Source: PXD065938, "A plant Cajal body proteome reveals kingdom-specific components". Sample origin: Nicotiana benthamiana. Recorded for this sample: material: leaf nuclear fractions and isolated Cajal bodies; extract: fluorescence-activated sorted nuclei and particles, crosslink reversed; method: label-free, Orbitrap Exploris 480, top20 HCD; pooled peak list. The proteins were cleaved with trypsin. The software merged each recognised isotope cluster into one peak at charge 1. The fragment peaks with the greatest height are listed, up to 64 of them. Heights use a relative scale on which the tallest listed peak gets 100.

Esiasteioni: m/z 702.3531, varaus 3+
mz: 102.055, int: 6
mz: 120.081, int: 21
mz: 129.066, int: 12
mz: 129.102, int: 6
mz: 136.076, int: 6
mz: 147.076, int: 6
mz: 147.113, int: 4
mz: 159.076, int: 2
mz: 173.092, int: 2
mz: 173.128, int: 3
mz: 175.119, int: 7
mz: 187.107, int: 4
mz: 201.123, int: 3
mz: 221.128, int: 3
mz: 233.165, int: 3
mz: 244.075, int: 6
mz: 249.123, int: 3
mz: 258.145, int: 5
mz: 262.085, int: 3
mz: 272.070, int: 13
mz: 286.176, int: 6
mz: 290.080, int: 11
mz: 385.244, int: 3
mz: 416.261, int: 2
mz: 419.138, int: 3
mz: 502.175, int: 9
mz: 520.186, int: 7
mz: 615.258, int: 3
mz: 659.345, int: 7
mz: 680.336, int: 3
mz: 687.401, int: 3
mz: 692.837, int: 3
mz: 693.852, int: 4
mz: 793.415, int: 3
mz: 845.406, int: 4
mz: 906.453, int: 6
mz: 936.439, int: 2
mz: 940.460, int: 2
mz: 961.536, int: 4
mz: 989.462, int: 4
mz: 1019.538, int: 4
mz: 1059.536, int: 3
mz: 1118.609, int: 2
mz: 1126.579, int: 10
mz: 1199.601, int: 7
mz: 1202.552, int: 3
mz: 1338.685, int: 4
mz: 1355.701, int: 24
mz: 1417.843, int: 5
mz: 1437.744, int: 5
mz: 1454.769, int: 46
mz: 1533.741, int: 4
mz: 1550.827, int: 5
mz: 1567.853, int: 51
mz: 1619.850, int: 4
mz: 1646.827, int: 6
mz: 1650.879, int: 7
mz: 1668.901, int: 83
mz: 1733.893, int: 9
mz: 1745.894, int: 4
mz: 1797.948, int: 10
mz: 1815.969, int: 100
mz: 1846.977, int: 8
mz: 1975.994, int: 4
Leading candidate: EC[+57.0215]FTLVRPLSNENELQR (very high)
Chemical formula: C89H145N27O30S; Theoretical neutral mass: 2104.0371 Da; Precursor mass error: +0.2 ppm; Intensity explained: 73%; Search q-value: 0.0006; Observed mass: 2104.037 Da; Residues whose order the peaks leave open: P8-L9, S10-E12, N13-E14, L15-Q16
Assigned peaks: 102.055 -> a1 | 120.081 -> imm(F) | 173.128 -> internal-LS-CO | 175.119 -> y1 | 201.123 -> internal-LS | 221.128 -> internal-FT-CO | 249.123 -> internal-FT | 262.085 -> a2 | 272.070 -> b2-H2O | 290.080 -> b2 | 416.261 -> y3 | 419.138 -> b3-H2O | 520.186 -> b4-H2O | 659.345 -> y5 | 906.453 -> b7 | 989.462 -> y8 | 1199.601 -> y10 | 1338.685 -> y11-NH3 | 1355.701 -> y11 | 1437.744 -> y12-NH3 | 1454.769 -> y12 | 1550.827 -> y13-NH3 | 1567.853 -> y13 | 1650.879 -> y14-H2O | 1668.901 -> y14 | 1797.948 -> y15-H2O | 1815.969 -> y15 | 1975.994 -> y16